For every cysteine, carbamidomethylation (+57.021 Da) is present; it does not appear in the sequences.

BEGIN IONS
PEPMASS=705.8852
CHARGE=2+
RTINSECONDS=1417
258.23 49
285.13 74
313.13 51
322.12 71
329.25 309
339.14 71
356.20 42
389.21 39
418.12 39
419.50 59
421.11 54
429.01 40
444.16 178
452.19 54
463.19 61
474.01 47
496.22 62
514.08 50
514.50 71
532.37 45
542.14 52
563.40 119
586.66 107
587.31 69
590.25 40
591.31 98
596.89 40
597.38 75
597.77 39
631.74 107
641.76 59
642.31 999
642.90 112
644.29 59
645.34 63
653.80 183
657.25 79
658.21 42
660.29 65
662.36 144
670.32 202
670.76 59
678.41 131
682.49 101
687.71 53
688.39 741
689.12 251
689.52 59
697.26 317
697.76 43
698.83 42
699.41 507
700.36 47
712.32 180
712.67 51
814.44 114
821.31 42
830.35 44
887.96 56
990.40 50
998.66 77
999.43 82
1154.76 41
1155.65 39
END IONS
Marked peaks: 699.41 y(6)+ | 814.44 y(7)+ +D | 998.66 y(9)+ +AL | 1154.76 y(11)+ +GV | 642.31 y(12)++ +Q | 597.38 b(6)+ | 712.32 b(7)+ +D | 329.25 y(3)-NH3+ | 697.26 prec-H2O++ | 700.36 y(6)+ M+1
Peptide call: KQGVALDPQQQAK (0.95)
Mods: none
Monoisotopic mass: 1409.7627 Da
Precursor mass error: -4.8 ppm
Share of listed intensity explained: 36%
Bonds covered: 5 of 12
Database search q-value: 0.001
Protein's organism: Prymnesium parvum
Order not shown by the fragments: G3-V4, A5-L6, P8-K13

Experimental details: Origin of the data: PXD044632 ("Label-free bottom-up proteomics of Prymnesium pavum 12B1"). Derived from Prymnesium parvum. Proteolytic enzyme: trypsin. Peptides were fragmented with CID and the spectra were recorded on Orbitrap Fusion. Fragment m/z values are accurate only to about 0.5.